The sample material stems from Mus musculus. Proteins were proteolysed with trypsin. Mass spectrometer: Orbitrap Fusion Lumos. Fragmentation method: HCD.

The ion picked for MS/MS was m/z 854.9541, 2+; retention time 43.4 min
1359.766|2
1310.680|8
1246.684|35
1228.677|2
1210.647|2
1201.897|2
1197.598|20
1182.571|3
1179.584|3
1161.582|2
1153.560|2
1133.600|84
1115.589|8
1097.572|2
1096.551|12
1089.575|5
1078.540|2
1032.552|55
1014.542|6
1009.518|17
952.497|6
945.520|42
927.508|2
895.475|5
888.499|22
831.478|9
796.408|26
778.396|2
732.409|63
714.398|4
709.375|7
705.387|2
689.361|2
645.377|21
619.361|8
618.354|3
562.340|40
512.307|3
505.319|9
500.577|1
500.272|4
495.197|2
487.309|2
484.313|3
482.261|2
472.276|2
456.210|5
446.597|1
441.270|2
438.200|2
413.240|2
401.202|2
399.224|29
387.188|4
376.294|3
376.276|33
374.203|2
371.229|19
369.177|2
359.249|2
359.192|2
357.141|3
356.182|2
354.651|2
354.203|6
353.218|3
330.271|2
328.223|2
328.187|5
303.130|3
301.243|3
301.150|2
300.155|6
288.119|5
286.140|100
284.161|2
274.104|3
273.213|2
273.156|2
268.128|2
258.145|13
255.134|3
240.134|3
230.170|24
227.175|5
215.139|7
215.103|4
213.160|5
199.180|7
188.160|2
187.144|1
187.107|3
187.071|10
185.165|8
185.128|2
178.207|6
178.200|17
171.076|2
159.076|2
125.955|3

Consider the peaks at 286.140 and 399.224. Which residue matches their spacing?
The difference is 113.084, which corresponds to leucine or isoleucine (L/I), residue mass 113.084.

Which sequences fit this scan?
- ADVIITSGGVSM[+15.9949]GEK[+229.1629] | confident, 99%

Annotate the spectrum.
- 286.140: b3
- 1133.600: y10-64
- 732.409: y5-64
- 1032.552: y9-64
- 945.520: y8-64
- 562.340: y3
- 1246.684: y11-64
- 376.276: y1
- 399.224: b4
- 796.408: y5
- 230.170: whole tag
- 888.499: y7-64
- 645.377: y4-64
- 1197.598: y10
- 371.229: a4
- 1009.518: y8
- 258.145: a3
- 1096.551: y9
- 187.071: b2
- 831.478: y6-64
- 505.319: y2
- 1310.680: y11
- 709.375: y4
- 952.497: y7
- 328.187: int. DVI
- 895.475: y6
- 1179.584: y10-18
- 484.313: a5
- 512.307: b5
- 303.130: int. TSGG
- 441.270: int. DVII
- 1078.540: y9-18
- 328.223: int. IIT
- 1359.766: y12-64
- 268.128: b3-18
- 778.396: y5-18
- 359.192: int. ITSG
- 301.150: int. SGGV
- 487.309: y2-18
- 159.076: a2
- 359.249: y1-17

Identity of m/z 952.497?
Assignment for m/z 952.497: y7, i.e. the last 7 residues (GVSMGEK), charge 1+.

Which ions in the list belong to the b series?
b2, b3, b4 and b5.

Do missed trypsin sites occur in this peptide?
No.